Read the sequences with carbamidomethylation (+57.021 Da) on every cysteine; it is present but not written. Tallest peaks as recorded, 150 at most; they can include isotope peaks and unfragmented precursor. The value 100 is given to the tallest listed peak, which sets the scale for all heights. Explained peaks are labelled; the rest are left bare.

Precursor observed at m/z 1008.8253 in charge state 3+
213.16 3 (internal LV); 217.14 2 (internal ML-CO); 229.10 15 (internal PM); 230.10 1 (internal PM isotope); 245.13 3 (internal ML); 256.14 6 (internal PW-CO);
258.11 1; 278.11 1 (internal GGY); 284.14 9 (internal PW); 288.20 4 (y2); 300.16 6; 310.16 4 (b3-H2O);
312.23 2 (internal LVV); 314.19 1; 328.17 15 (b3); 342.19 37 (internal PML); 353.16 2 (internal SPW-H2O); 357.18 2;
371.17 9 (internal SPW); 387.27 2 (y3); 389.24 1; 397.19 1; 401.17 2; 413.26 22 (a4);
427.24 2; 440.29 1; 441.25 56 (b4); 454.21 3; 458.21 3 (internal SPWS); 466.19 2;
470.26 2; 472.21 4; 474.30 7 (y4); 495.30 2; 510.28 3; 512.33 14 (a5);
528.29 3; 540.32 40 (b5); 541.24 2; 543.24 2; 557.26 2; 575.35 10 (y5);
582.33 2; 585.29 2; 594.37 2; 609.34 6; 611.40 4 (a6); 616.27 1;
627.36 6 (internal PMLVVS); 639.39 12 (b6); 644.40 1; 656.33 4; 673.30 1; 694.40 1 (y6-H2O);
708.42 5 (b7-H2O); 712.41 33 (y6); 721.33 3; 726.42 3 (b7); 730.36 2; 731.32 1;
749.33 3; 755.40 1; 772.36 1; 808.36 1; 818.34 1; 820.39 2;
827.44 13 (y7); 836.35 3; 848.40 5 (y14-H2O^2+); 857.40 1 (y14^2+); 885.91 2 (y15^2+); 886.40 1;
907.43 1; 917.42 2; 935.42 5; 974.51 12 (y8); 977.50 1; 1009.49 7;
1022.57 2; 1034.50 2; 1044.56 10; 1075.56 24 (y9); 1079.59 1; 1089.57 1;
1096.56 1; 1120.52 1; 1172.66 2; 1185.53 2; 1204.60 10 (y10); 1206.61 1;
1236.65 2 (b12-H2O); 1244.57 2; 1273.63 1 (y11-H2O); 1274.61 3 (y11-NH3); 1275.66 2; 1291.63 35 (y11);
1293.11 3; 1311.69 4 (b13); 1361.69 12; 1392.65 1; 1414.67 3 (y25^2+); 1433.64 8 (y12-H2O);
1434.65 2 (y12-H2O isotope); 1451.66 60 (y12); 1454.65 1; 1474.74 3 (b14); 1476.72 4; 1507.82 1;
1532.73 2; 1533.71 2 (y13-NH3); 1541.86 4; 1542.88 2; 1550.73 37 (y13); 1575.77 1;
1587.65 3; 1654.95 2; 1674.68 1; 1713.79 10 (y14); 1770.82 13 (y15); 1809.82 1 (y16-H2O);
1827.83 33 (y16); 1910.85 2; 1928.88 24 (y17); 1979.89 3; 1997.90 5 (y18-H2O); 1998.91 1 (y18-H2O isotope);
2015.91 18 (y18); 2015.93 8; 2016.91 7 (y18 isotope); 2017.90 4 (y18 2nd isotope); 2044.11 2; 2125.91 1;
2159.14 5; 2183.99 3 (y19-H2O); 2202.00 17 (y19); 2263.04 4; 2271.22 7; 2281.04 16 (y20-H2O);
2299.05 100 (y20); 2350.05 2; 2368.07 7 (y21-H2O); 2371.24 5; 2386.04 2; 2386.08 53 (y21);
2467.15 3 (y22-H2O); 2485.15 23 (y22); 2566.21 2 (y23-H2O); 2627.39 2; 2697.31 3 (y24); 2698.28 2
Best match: VPMLVVSPWSTGGYVCSETFDHTSVIR
Confidence: confident, 99%
Mods: only the fixed ones; Chemical formula: C135H206N34O41S2; Monoisotopic mass: 3023.4521 Da; Mass error: +0.6 ppm; Intensity explained: 81%; Species: Streptomyces rimosus; Observed mass: 3023.454 Da

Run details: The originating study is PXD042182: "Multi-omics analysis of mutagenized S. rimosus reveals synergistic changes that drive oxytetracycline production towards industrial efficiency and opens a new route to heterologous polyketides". Source species: Streptomyces rimosus subsp. rimosus. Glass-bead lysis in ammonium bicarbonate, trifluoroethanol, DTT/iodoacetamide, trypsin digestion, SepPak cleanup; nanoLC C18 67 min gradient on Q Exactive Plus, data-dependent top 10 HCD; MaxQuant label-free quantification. Experimental condition: material: cells. The digestion used trypsin. Multiply charged fragments may be listed at their singly charged m/z, since the data were charge-deconvoluted.